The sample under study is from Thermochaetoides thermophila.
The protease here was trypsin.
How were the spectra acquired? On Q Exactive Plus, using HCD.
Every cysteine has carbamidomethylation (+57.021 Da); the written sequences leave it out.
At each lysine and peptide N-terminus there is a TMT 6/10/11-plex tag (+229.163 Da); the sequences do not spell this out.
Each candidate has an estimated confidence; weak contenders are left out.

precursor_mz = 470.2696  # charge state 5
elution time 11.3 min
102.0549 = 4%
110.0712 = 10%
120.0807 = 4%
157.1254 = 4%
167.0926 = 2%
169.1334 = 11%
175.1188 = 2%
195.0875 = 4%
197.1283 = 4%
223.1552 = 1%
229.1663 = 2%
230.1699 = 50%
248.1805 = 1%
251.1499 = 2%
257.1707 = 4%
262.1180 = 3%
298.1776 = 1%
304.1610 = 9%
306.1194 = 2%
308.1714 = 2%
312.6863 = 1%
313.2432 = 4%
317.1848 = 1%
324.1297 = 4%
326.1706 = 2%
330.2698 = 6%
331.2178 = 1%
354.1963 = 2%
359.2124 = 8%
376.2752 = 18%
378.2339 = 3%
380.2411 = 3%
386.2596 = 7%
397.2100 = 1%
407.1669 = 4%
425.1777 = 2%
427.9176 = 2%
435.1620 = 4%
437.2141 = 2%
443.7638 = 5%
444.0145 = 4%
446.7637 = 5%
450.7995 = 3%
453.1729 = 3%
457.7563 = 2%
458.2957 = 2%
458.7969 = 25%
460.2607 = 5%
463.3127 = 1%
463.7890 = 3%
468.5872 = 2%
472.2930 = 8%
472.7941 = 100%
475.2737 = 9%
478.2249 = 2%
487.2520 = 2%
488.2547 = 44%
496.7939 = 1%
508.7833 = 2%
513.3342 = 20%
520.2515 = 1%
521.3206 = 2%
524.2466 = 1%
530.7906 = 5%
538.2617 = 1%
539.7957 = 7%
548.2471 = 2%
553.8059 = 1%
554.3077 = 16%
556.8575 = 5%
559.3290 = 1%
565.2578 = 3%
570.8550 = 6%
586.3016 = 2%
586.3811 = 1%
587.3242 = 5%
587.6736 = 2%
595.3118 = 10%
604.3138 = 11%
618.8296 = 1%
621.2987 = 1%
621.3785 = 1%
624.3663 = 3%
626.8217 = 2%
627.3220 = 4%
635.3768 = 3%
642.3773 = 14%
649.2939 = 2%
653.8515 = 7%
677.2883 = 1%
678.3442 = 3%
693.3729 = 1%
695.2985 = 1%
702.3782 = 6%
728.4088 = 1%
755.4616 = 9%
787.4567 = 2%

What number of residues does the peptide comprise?
14 residues in total.

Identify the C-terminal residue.
That is lysine (K).

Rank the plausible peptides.
EEVKPVEEGHLEHK
Estimated confidence: very high, 99%

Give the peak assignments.
102.05 immonium E
110.07 immonium H
167.09 internal GH-28
169.13 internal PV-28
195.09 internal GH
197.13 internal PV
223.16 internal HL-28
230.17 cleaved tag
251.15 internal HL
257.17 y2^2+
298.18 y5^3+
306.12 internal EGH-18
308.17 internal GHL
312.69 y3-18^2+
317.18 y6^3+
324.13 internal EGH
326.17 internal PVE
331.22 a1
359.21 b1
376.28 y1
378.23 y4^2+
437.21 internal EGHL
446.76 y5^2+
453.17 internal EEGH
460.26 a2
463.79 b4-18^2+
468.59 y10^3+
472.79 b4^2+
475.27 y6^2+
488.25 b2
513.33 y2
521.32 b5^2+
530.79 y7-18^2+
539.80 y7^2+
559.33 a3
570.86 b6^2+
587.32 b3
587.67 y11^3+
595.31 y8-18^2+
604.31 y8^2+
624.37 y3-18
635.38 b7^2+
642.38 y3
649.29 internal PVEEGH
653.85 y9^2+
693.37 y10-18^2+
702.38 y10^2+
728.41 b9^2+
755.46 y4

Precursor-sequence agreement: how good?
Calculated m/z: 470.2703; error: -1.5 ppm.

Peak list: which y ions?
y1, y2, y3, y4, y5, y6, y7, y8, y9, y10 and y11.

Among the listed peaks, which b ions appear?
b1, b2, b3, b4, b5, b6, b7 and b9.

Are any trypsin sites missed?
None were missed.